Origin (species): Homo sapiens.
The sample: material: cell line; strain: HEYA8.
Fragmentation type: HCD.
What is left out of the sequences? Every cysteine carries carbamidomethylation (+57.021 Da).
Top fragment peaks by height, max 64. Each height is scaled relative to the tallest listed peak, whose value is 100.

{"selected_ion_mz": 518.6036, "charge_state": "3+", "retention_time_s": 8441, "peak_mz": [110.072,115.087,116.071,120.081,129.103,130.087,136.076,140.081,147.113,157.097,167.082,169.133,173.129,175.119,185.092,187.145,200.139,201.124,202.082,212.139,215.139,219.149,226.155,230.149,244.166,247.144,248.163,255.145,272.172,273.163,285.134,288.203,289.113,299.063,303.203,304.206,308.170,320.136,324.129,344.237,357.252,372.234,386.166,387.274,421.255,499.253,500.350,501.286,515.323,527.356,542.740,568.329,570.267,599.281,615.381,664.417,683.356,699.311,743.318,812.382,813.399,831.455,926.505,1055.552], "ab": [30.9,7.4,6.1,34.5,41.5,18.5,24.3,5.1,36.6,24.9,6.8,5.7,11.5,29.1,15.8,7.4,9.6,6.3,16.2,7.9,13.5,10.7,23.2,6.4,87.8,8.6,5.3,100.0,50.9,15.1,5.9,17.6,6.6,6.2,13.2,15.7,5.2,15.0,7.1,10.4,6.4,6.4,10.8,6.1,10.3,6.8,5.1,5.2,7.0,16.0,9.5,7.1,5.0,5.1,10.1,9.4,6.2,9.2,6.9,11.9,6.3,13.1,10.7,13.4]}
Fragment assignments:
| m/z | ion |
|---|---|
| 110.072 | imm H |
| 120.081 | imm F |
| 129.103 | y1-H2O |
| 130.087 | y1-NH3 |
| 147.113 | y1 |
| 157.097 | a2 |
| 167.082 | b2-H2O |
| 185.092 | b2 |
| 226.155 | y2-H2O |
| 244.166 | y2 |
| 289.113 | SSN internal |
| 308.170 | HGL internal |
| 357.252 | y3 |
| 386.166 | b4 |
| 421.255 | HGLL internal |
| 499.253 | b5 |
| 527.356 | y5 |
| 542.740 | b10++ |
| 599.281 | b11++ |
| 664.417 | y6 |
| 743.318 | b7 |
| 926.505 | y8 |
| 1055.552 | y9 |
Candidate: PSSNIEDFHGLLPK - high, 99%
PTMs: none; Chemical formula: C70H108N18O22; Calculated mass: 1552.7886 Da; Error: +0.3 ppm; Share of listed intensity explained: 45%; Backbone bonds with an ion: 11 of 13; From protein: Matrin-3 (MATR3, P43243); Residues: 274-287; Species: Homo sapiens; Order not shown by the fragments: P1-S2, S3-N4